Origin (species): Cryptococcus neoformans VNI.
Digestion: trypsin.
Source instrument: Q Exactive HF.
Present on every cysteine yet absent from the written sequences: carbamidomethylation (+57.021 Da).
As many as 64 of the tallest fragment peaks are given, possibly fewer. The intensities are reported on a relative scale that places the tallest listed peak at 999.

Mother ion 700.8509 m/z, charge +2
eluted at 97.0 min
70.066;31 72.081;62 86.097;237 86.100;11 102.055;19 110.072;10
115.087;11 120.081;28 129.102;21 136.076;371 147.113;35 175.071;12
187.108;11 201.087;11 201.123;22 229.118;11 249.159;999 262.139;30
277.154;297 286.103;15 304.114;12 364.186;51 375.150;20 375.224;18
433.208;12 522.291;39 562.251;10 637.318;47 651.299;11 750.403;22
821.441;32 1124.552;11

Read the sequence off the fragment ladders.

Precursor (2+) at m/z 700.8509: neutral mass 1399.687 Da.

The y-ion series, read from the C-terminus, with a start of 19.018 (water plus a proton):
y1 147.113: +128.095 = K
y2 262.139: +115.026 = D
y3 375.224: +113.085 = L/I
y4 522.291: +147.067 = F
y5 637.318: +115.027 = D
y6 750.403: +113.085 = L/I
y7 821.441: +71.038 = A
y? 1124.552: +303.111 = an open gap
Delta (MH+ - last y): 276.14 = possibly L/I + Y

b-ion ladder, read starting at the N-terminus, from a single proton (1.007):
b2 277.154: +276.147 = possibly L/I + Y
b3 364.186: +87.032 = S
b? 651.299: +287.113 = possibly T + W

Given the precursor mass, the b ion at 364.186 and the y ion at 821.441 break bonds that are 216.07 apart: possibly D + T, or E + S

That gives <gap 276.147>S<gap 216.07>ALDFLDK; these steps do not settle the rest. Read L as L or I.

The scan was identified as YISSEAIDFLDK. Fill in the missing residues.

YI accounts for the 276.147 gap (calc. 276.147).
SE accounts for the 216.07 gap (calc. 216.075).
The whole peptide comes to 1399.687 Da, against 1399.687 measured.

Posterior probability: 99%
Peak annotations: 86.097 immonium L/I, 102.055 immonium E, 120.081 immonium F, 129.102 y(1)-18, 136.076 immonium Y, 147.113 y(1), 175.071 internal SS, 201.087 internal EA, 201.123 internal IS, 229.118 internal ID, 249.159 a(2), 262.139 y(2), 277.154 b(2), 286.103 internal SSE-18, 304.114 internal SSE, 364.186 b(3), 375.150 internal SSEA, 375.224 y(3), 433.208 b(4)-18, 522.291 y(4), 562.251 b(5)-18, 637.318 y(5), 651.299 b(6), 750.403 y(6), 821.441 y(7), 1124.552 y(10)